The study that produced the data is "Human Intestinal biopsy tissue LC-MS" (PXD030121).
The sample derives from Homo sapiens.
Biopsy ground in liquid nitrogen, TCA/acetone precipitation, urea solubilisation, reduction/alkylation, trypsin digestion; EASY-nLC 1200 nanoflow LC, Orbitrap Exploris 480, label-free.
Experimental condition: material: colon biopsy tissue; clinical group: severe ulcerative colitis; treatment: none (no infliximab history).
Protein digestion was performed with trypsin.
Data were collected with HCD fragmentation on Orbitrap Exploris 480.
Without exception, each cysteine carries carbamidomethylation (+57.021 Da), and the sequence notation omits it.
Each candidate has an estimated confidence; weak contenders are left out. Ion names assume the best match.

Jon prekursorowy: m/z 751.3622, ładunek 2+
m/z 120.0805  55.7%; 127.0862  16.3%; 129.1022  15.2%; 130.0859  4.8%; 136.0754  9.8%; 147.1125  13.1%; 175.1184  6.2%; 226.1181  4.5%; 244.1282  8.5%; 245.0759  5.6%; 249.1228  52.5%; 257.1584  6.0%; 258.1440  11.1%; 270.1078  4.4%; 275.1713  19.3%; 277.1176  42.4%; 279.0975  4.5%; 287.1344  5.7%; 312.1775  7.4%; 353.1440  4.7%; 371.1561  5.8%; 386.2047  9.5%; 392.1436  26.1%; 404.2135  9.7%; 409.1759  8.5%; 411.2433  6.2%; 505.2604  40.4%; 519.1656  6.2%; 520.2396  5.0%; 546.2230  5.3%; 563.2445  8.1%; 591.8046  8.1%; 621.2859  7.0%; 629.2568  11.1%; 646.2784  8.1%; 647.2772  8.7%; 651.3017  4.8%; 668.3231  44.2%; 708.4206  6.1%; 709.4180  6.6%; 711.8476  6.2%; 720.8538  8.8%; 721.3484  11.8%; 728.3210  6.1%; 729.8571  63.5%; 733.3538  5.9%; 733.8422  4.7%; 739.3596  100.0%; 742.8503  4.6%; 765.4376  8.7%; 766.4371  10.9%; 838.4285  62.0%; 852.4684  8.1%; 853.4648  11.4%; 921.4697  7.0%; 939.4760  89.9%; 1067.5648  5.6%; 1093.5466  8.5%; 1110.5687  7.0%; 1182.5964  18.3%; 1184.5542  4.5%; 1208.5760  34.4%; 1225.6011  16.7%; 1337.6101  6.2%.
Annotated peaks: y1 +K 147.1125 | y2 +Q 275.1713 | y3 +E 404.2135 | y4 +T 505.2604 | y5 +Y 668.3231 | y6 +A 739.3596 | y7 +V 838.4285 | y8 +T 939.4760 | y9 +K(+43.01) 1110.5687 | y10 +D 1225.6011 | b2 +FE 277.1176 | b3 +D 392.1436 | b4 +K(+43.01) 563.2445 | y1-H2O 129.1022 | y1-NH3 130.0859 | y2-H2O 257.1584 | y2-NH3 258.1440 | y3-H2O 386.2047 | y5-NH3 651.3017 | y6-H2O 721.3484 | y8-H2O 921.4697 | y9-NH3 1093.5466 | y10-NH3 1208.5760 | b4-NH3 546.2230 | b5-H2O 646.2784 | a2 249.1228 | precursor-NH3++ 742.8503 | ED internal 245.0759 | DK(+43.01) internal 287.1344 | immonium F 120.0805 | immonium Y 136.0754
Top candidate: FEDK(+43.01)TVAYTEQK 90%
Formula: C66H100N16O24
Matched intensity: 71%
Backbone bonds with an ion: 10 of 11
From protein: Protein disulfide-isomerase A3 (PDIA3, P30101)
Observed mass: 1500.710 Da
Stretches of unproven order: F1-E2